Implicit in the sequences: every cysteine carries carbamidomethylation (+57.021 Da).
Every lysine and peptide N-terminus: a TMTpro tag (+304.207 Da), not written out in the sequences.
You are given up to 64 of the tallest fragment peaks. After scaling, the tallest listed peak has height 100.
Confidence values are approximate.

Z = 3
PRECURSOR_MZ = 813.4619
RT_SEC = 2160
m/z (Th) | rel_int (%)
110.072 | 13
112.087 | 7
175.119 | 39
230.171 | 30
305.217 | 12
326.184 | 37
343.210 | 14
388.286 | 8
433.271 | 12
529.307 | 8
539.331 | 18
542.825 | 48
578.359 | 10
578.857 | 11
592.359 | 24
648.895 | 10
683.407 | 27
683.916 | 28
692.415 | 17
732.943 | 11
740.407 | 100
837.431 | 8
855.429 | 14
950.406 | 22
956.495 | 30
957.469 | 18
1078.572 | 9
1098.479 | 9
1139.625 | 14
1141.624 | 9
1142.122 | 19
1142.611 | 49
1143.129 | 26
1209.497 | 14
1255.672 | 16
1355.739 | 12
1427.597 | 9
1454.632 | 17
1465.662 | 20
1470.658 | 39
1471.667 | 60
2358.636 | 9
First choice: KSMEVLSVTDGGSPVPAR
ID confidence: 99%
PTMs: only the fixed ones; Chemical formula: C93[13C]14H182N24[15N]4O33S; Theoretical neutral mass: 2437.3496 Da; Precursor error: +5.9 ppm; Bond coverage: 10 of 17; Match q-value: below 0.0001; Protein: Serine/threonine-protein kinase BRSK2 (Brsk2, Q69Z98); Location: 382-399; Measured neutral mass: 2437.364 Da; Residues the ladder does not order: K1-E4, G11-S13, P14-V15, P16-A17
Fragment ions: {"Imm-R-NH3": 112.09, "y1+": 175.12, "cleaved tag": 305.22, "y3-NH3+": 326.18, "y3+": 343.21, "y5+": 539.33, "b4++": 542.83, "b5++": 592.36, "b6++": 648.90, "b7-H2O++": 683.41, "b7++": 692.42, "b8-H2O++": 732.94, "y8+": 740.41, "y9-H2O+": 837.43, "y9+": 855.43, "y10+": 956.50, "y13+": 1255.67}

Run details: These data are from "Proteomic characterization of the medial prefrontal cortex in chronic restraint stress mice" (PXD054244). Organism of origin: Mus musculus. The sample: material: medial prefrontal cortex. The digesting enzyme was trypsin. Instrument = Orbitrap Fusion Lumos.